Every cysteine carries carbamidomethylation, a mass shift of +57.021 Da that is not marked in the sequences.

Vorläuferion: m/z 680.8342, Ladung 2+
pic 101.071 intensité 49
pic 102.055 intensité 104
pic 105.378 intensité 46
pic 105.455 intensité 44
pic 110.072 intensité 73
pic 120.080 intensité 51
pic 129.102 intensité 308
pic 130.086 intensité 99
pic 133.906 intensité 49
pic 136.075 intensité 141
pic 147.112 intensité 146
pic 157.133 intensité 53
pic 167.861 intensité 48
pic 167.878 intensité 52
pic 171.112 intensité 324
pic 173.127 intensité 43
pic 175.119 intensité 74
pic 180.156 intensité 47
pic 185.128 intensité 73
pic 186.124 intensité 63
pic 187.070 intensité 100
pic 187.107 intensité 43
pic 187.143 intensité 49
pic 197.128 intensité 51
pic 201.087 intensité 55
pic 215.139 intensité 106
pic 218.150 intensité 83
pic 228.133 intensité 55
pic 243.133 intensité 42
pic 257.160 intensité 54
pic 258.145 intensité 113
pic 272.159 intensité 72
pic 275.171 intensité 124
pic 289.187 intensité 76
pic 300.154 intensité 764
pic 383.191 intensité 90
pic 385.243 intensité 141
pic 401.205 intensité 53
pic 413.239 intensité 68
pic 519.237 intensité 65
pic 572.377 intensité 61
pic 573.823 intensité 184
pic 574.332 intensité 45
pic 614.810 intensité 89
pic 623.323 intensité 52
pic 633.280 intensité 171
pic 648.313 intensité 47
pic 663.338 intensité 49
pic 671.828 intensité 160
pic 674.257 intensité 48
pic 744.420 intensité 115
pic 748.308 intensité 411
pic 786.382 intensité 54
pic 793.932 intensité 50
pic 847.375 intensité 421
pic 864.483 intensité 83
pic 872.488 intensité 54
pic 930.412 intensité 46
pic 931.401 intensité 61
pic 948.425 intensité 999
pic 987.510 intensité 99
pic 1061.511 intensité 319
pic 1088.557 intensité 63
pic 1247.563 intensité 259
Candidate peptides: none found
Neutral mass: 1359.654 Da

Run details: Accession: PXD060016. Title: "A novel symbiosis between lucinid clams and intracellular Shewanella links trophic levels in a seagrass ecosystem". Gill proteins extracted in SDT buffer and digested with trypsin by FASP; 800 ng of peptides separated on a 75 cm C18 column with a 140 min gradient; Q Exactive HF data-dependent top-15 HCD acquisition. Proteolysis was carried out with trypsin. Peptides were fragmented with HCD and the spectra were recorded on Q Exactive HF.